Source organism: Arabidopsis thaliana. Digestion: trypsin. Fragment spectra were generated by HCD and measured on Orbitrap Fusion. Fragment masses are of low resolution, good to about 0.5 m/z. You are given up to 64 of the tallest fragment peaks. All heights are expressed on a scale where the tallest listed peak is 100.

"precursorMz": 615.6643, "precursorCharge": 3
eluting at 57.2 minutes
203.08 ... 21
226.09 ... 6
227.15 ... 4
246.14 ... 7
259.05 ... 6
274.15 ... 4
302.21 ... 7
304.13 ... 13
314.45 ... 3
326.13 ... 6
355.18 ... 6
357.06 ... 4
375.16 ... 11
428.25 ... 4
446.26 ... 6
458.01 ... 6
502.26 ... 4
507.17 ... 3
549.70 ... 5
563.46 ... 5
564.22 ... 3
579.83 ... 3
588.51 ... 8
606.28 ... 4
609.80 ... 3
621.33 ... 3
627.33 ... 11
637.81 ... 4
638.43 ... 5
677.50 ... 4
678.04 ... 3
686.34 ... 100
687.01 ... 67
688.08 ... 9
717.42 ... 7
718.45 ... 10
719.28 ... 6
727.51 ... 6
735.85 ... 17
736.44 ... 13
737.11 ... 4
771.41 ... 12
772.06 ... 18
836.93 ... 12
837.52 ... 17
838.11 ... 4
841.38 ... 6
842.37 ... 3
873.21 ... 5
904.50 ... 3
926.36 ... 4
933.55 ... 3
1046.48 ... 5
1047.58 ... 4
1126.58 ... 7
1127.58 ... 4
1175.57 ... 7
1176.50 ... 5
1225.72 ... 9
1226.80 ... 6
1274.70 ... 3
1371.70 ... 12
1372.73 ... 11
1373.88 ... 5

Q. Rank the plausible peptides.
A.
#1 TAMAVPVELTDRDSLVK (99%)

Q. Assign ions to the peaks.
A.
- y12(2+), 686.34
- y13(2+), 735.85
- b3, 304.13
- y15(2+), 836.93
- y14(2+), 771.41
- y12, 1371.70
- y12 M+1, 1372.73
- b4, 375.16
- y10(2+), 588.51
- y10, 1175.57
- y6, 717.42
- y2, 246.14
- y4, 446.26
- y10 M+1, 1176.50
- y9, 1046.48
- y4-H2O, 428.25
- b4-H2O, 357.06
- y11(2+), 637.81
- y9 M+1, 1047.58
- y8, 933.55
- y11, 1274.70

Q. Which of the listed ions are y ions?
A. y2, y4, y6, y8, y9, y10, y11, y12, y13, y14 and y15.

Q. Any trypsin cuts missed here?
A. The count is 1, after R12.

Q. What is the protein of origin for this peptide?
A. T-complex protein 1 subunit delta (CCT4, Q9LV21), residues 145 to 161; it is shared, with other genes numbering 1.

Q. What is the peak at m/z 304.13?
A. At m/z 304.13 the ion is b3, which denotes the first 3 residues (TAM), charge 1+.